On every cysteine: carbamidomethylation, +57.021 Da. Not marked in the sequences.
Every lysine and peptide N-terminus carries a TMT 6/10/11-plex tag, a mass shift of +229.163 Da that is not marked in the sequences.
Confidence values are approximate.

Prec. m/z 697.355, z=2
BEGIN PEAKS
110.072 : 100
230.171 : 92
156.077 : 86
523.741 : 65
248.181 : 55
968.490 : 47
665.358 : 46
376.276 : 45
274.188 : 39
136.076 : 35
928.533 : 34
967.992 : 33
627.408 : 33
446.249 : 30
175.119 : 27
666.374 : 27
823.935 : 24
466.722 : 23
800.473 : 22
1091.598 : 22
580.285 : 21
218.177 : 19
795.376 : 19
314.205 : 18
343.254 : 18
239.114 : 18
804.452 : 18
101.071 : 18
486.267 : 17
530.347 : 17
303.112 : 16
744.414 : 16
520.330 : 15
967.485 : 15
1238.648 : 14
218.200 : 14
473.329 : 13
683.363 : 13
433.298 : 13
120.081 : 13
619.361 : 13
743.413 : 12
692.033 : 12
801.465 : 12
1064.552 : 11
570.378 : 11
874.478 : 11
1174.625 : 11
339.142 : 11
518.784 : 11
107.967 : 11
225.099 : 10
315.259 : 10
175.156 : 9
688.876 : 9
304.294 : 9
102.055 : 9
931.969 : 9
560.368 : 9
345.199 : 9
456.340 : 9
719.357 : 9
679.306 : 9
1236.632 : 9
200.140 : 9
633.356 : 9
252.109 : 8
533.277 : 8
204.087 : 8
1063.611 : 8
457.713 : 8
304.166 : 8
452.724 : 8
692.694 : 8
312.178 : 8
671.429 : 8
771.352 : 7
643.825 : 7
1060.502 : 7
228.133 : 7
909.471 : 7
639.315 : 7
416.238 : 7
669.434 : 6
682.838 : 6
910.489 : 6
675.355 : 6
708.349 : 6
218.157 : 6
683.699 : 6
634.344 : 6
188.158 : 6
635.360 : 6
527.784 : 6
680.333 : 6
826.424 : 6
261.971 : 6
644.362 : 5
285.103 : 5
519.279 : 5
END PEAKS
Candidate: IINTEQYM(ox)H
Reliability: 0.99
Other contenders: n/a
Modifications: oxidation on M8 | Formula: C58[13C]4H97N14[15N]O19S | Calculated monoisotopic mass: 1392.6910 Da | Share of listed intensity explained: 33% | Bonds covered: 8 of 8 | Termini: one end was not made by the enzyme
Peaks accounted for:
101.071 immonium Q
102.055 immonium E
110.072 immonium H
136.076 immonium Y
156.077 y1
230.171 tag ion
239.114 y2-CH4SO
285.103 y2-H2O
303.112 y2
315.259 a1
343.254 b1
456.340 b2
570.378 b3
665.358 parent-CH4SO^2
671.429 b4
800.473 b5
928.533 b6
1091.598 b7
1174.625 b8-CH4SO

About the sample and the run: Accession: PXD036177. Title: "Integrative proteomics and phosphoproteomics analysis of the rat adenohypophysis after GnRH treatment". The sample is from Rattus norvegicus. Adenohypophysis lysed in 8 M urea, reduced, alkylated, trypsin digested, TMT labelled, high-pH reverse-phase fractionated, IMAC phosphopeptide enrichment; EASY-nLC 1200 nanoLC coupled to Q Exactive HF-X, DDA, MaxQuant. Conditions of this sample: material: adenohypophysis; multiplexed conditions: negative control and GnRH (gonadorelin) treated. The protein sample was treated with trypsin for digestion. Frag. method: HCD.